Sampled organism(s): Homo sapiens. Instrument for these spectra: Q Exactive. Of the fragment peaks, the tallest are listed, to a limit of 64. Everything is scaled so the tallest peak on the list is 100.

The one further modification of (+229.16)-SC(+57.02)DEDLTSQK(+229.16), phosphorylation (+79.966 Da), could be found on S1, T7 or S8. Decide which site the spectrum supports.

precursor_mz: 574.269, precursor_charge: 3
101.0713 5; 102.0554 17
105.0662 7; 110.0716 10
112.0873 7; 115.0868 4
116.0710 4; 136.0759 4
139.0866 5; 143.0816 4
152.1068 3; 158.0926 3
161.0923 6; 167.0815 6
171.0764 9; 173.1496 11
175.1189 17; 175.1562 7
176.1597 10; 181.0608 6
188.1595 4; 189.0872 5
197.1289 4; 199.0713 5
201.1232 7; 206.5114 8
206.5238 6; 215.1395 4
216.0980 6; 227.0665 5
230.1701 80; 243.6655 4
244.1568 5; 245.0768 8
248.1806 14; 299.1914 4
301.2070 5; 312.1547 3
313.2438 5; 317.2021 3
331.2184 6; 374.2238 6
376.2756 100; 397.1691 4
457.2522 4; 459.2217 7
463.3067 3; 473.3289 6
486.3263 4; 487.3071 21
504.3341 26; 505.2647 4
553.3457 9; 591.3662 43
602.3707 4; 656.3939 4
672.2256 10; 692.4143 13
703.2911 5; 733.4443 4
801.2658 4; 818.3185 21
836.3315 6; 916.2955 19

Checked against b3 at 672.2256, y4 at 692.4143 and b5 at 916.2955: S1 fits, no fit for T7. The assignment to S1 agrees with y3 at 591.3662, y4 at 692.4143 and b5 at 916.2955, while the assignment to S8 does not. The position is S1, as in (+229.16)-S(+79.97)C(+57.02)DEDLTSQK(+229.16).

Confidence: very strong
Annotated peaks: imm(Q) = 101.0713; imm(E) = 102.0554; int(TS-CO) = 161.0923; int(TS-H2O) = 171.0764; int(TS) = 189.0872; int(LT-H2O) = 197.1289; int(LT) = 215.1395; int(SQ) = 216.0980; int(DE-H2O) = 227.0665; whole tag = 230.1701; y2-NH3²⁺ = 244.1568; int(DE) = 245.0768; y1 = 376.2756; b1 = 397.1691; b2-H3PO4 = 459.2217; y2-H2O = 486.3263; y2-NH3 = 487.3071; y2 = 504.3341; y3 = 591.3662; b3 = 672.2256; y4 = 692.4143; b4-H3PO4 = 703.2911; b4 = 801.2658; b5-H3PO4 = 818.3185; b5 = 916.2955